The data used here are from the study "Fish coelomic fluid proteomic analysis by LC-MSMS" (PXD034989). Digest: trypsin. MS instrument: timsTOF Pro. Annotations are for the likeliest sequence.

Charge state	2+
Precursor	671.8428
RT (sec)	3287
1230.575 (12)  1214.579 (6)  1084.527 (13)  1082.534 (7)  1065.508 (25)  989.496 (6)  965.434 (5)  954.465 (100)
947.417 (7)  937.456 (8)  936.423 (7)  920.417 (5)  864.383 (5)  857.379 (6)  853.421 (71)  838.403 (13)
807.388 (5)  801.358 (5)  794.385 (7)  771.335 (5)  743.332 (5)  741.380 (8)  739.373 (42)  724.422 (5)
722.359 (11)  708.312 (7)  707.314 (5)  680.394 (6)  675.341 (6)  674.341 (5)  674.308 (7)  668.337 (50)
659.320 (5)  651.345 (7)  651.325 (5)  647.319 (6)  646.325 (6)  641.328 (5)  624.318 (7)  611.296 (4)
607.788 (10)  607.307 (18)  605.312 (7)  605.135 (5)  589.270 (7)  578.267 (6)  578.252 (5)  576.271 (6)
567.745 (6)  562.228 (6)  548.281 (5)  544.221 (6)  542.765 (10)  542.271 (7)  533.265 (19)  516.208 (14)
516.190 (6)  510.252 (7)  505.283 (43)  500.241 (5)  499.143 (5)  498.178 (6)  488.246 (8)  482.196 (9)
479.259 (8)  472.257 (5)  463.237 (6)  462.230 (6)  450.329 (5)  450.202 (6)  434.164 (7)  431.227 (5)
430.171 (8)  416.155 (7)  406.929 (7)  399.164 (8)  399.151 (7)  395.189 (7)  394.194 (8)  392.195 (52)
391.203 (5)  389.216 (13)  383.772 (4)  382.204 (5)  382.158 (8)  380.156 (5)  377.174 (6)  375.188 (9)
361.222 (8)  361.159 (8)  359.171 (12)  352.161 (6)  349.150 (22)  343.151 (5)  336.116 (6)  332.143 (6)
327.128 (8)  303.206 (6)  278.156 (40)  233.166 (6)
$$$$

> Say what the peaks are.
| m/z | ion |
|---|---|
| 278.156 | y2 |
| 392.195 | y3 |
| 505.283 | y4 |
| 668.337 | y5 |
| 739.373 | y6 |
| 853.421 | y7 |
| 954.465 | y8 |
| 1082.534 | y9 |
| 389.216 | b3 |
| 675.341 | b6 |
| 838.403 | b7 |
| 488.246 | y4-17 |
| 651.325 | y5-17 |
| 722.359 | y6-17 |
| 937.456 | y8-17 |
| 1065.508 | y9-17 |
| 472.257 | b4-18 |
| 233.166 | a2 |
| 361.222 | a3 |
| 349.150 | internal NAY |
| 359.171 | internal INM |
| 462.230 | internal NAYI |

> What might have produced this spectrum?
LFQTNAYINMK, 99%

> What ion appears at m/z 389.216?
m/z 389.216 corresponds to b3, i.e. the first 3 residues (LFQ), charge 1+.